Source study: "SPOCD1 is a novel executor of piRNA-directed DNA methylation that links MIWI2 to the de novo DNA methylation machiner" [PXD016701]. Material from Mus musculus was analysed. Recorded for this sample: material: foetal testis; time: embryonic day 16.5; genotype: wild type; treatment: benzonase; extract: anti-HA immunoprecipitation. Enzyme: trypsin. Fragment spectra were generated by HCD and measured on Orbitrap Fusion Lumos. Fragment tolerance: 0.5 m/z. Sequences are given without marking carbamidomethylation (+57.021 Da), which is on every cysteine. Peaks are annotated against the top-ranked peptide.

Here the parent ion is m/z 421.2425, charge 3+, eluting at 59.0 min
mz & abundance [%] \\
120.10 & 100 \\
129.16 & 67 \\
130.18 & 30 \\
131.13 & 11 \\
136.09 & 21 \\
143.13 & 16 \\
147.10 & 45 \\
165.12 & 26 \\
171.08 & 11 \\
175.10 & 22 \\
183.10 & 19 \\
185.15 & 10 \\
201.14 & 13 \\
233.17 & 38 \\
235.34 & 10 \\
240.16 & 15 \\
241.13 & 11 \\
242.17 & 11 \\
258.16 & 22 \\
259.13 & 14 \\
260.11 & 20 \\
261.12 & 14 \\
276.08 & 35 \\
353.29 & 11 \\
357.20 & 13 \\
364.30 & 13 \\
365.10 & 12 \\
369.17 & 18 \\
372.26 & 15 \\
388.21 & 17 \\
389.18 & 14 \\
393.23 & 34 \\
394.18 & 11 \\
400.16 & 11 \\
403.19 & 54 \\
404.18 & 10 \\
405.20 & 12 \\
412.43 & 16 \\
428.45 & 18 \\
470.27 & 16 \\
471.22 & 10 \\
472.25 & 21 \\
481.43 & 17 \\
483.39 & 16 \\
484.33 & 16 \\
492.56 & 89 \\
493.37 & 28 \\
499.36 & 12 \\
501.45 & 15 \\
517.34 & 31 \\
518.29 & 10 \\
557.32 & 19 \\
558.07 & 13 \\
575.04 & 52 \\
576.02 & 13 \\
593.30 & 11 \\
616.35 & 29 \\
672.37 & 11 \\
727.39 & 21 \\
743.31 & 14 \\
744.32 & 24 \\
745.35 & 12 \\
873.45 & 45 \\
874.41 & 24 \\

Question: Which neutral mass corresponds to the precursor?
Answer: 1260.706 Da = 3 × (m/z − 1.00728).

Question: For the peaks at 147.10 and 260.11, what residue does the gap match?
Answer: Gap of 113.01 observed, consistent with residue mass 113.08 for leucine or isoleucine (L/I).

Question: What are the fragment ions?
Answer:
mz,ion
147.10,y1 +K
260.11,y2 +L
388.21,y3 +K
517.34,y4 +E
616.35,y5 +V
873.45,y7 +EQ
501.45,y8^2 +Q
575.04,y9^2 +F
233.17,a2
120.10,imm(F)

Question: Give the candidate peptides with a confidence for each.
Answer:
1. IFQEQVEKLK (99%)

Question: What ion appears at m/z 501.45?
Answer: m/z: 501.45 | Ion: y8^2 | Description: the last 8 residues (QEQVEKLK), charge 2+

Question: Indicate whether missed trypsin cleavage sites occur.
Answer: 1 missed, following K8.